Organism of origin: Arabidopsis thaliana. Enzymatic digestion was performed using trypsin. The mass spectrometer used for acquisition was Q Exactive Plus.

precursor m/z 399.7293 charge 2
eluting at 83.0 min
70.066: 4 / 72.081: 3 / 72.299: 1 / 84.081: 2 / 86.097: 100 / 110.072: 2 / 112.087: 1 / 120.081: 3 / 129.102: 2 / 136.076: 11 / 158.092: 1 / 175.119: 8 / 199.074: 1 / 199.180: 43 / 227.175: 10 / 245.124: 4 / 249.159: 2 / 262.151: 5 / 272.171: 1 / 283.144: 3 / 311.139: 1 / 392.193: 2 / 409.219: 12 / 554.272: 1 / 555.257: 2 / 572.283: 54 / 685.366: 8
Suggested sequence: ILSHSNK
Confidence: 0.40
Ion assignments: immonium K-NH3 84.081, immonium L/I 86.097, immonium H 110.072, y1-H2O 129.102, a2 199.180, b2 227.175, y5-H2O 554.272, y5-NH3 555.257, y5 572.283, y6 685.366